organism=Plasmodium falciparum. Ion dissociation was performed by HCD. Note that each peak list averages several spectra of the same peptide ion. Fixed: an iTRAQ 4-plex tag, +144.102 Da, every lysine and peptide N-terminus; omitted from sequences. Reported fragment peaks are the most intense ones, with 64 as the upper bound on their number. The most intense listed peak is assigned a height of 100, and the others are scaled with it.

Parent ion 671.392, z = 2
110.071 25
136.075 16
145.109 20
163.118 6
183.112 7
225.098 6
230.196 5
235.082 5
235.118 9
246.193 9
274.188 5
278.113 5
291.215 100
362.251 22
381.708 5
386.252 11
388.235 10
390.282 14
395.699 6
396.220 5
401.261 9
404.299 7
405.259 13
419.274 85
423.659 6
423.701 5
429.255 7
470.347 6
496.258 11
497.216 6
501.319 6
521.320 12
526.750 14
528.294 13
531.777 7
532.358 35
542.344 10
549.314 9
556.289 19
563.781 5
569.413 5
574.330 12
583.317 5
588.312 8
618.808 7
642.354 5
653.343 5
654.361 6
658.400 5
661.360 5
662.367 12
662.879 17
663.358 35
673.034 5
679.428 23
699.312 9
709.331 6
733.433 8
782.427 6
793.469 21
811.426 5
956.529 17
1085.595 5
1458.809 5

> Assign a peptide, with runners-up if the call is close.
LQYNFIGAK (almost certain)

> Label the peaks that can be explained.
ion	m/z
imm Y	136.075
tag ion	145.109
a1	230.196
y1-NH3	274.188
int(YN)	278.113
y1	291.215
y2	362.251
b2	386.252
y3-H2O	401.261
y3	419.274
a3	521.320
y4	532.358
b3	549.314
prec-NH3 2+	662.879
b4	663.358
y5	679.428
y6	793.469
y7	956.529